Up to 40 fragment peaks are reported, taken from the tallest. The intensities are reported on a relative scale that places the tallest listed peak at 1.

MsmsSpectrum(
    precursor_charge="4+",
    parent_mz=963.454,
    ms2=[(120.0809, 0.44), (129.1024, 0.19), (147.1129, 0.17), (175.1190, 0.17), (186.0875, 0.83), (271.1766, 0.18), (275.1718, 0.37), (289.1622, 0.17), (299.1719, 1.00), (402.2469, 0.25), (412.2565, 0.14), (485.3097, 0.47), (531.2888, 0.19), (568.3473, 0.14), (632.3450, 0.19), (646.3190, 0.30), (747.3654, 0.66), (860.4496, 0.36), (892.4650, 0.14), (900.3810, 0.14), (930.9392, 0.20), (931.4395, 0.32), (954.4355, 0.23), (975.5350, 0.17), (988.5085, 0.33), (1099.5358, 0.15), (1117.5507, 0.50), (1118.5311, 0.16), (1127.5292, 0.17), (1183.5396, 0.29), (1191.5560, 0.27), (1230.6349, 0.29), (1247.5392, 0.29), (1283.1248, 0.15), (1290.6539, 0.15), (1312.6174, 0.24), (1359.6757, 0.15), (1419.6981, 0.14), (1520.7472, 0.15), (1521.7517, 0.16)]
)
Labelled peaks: none
Candidate: no peptide assigned
Observed mass: 3849.787 Da

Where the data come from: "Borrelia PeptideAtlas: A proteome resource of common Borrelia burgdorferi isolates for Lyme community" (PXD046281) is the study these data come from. Taxonomy: Borreliella burgdorferi. Sample details: run type: fraction series; strain: B31-5A4; extract: total proteome, high pH reversed-phase fractionation; fraction: fraction 13.